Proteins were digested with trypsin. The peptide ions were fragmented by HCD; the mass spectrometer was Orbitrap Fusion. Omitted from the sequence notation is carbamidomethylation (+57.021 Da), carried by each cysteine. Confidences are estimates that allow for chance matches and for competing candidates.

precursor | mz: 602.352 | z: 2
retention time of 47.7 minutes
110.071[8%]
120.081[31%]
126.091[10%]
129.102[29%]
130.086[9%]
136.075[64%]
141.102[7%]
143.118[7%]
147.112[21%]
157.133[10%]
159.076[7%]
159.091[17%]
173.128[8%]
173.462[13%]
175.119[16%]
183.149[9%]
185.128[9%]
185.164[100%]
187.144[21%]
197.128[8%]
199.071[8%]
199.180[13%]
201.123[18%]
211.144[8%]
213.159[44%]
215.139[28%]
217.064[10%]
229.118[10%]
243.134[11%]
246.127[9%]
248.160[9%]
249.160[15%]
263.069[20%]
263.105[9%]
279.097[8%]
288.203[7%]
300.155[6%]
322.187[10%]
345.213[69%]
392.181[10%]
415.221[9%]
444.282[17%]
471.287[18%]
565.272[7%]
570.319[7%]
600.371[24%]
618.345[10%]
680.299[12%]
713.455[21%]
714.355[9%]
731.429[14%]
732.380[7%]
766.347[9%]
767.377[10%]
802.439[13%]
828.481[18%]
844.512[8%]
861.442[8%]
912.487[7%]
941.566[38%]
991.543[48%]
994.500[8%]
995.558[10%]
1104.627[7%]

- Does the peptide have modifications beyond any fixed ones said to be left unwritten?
  No, none.

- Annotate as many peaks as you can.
  a2 at 185.164, y3 at 345.213, imm. Y at 136.075, y9 at 991.543, b2 at 213.159, y1-H2O at 129.102, y6 at 600.371, y7 at 713.455, y1 at 147.112, internal-DL-CO at 201.123, y8 at 828.481, y4 at 444.282, internal-LYD at 392.181, internal-DL at 229.118, y1-NH3 at 130.086, y2 at 248.160, internal-YD at 279.097, internal-VP at 197.128, y10 at 1104.627

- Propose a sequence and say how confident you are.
  #1 VLYDLGVVPTK, 99%
Likely also present: M[+15.9949]DPLIQELTK/2 at m/z 602.32, with b2 at 263.069, y5 at 618.345, y6 at 731.429, y7 at 844.512, y8 at 941.566